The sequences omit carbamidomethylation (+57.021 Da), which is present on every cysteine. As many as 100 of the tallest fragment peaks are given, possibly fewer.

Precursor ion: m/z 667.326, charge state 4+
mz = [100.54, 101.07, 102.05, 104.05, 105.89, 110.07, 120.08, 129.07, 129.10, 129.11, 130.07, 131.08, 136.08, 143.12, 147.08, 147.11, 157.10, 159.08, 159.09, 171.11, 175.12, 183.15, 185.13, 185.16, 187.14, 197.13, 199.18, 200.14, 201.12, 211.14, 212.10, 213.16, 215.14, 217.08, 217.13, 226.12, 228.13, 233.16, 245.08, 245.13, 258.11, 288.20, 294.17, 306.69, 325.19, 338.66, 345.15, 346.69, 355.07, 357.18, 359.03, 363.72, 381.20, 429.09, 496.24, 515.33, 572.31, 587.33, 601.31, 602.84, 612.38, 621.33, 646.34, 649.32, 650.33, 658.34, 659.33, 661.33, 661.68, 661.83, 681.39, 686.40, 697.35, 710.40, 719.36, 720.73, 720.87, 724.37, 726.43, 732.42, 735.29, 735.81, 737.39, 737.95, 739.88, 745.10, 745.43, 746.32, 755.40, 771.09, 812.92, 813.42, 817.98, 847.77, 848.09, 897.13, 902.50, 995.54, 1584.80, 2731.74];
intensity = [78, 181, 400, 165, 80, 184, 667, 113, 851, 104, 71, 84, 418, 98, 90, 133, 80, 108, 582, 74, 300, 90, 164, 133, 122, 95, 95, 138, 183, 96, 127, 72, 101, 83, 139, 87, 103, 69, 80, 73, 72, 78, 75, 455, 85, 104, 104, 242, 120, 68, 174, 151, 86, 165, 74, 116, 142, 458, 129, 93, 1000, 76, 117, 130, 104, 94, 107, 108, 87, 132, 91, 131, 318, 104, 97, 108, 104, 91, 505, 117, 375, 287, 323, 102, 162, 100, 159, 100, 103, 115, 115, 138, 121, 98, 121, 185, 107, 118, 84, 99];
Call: SAWM(+15.99)TDEEFAREMLAGVNPNLIR [toss-up]; alternatively SAWMTDEEFAREM(+15.99)LAGVNPNLIR [long shot]
Precursor neutral mass: 2665.275 Da
Assignments under the best match: imm. E 102.05, imm. M 104.05, imm. F 120.08, imm. R 129.11, a2 131.08, b2 159.08, imm. W 159.09, y1 175.12, internal AGV 228.13, y2 288.20, y5^2+ 306.69, internal PNL 325.19, b3 345.15, y6^2+ 363.72, y4 515.33, y5 612.38, y6 726.43, b12^2+ 735.29

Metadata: Proteolysis was carried out with trypsin. Fragmentation by HCD; spectra measured on Orbitrap Exploris 480.